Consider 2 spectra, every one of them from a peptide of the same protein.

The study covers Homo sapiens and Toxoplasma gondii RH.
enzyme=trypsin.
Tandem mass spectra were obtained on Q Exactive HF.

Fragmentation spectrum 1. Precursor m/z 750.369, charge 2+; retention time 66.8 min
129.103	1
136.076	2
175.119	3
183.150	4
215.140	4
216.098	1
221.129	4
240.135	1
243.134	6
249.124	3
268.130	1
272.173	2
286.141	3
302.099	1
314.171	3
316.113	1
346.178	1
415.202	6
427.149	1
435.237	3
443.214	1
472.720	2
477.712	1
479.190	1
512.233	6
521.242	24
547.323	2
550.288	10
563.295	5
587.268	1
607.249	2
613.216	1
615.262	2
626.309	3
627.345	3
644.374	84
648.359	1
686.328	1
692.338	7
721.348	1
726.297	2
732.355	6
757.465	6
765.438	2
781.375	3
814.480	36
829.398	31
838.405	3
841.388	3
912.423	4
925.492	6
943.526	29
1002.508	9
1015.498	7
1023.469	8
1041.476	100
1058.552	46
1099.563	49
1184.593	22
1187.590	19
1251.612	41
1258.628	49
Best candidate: TFPIPDHEQPYR
Estimated confidence: 0.99
Ion assignments:
y1 +R	175.119
y3 +PY	435.237
y4 +Q	563.295
y5 +E	692.338
y6 +H	829.398
y6++	415.202
y7++ +D	472.720
y8 +P	1041.476
y8++	521.242
y10 +PI	1251.612
y10++	626.309
b2 +TF	249.124
b3 +P	346.178
y8-H2O	1023.469
y8-H2O++	512.233
a2	221.129
internal-PDHE	479.190
internal-PDHEQ	607.249
imm Y	136.076
Probably mixed in: LEAEDEGIPSTAIR [z=2] - b2 243.134, b3 314.171, b4 443.214, y5 547.323, y6 644.374, y8 814.480, y9 943.526, y10 1058.552, y11 1187.590, y12 1258.628

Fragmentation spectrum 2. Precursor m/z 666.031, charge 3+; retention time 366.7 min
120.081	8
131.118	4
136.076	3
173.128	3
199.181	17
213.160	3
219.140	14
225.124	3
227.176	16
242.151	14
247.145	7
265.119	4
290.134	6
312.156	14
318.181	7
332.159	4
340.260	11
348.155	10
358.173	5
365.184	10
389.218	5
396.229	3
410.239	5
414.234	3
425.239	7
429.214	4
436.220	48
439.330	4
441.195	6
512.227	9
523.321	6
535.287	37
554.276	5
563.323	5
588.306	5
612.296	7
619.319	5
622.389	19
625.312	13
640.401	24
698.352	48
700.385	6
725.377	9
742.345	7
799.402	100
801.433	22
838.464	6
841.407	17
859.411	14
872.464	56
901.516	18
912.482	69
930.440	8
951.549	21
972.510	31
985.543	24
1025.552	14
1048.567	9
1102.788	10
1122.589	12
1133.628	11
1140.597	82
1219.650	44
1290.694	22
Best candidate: LQFVAFASFIATHMAITK
Estimated confidence: 0.99
Ion assignments:
y5	563.323
y6 +H	700.385
y7 +T	801.433
y8 +A	872.464
y9 +I	985.543
y11 +SF	1219.650
y12 +A	1290.694
b2 +LQ	242.151
b3 +F	389.218
b2-NH3	225.124
internal-FVA	318.181
internal-ATHM	441.195
imm F	120.081

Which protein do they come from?
Uncharacterized protein (BN1205_089150, B9Q1K1, Toxoplasma gondii).

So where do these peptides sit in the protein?
LQFVAFASFIATHMAITK (118-135), TFPIPDHEQPYR (254-265).

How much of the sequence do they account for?
That is 30 of 310 residues, so 10%.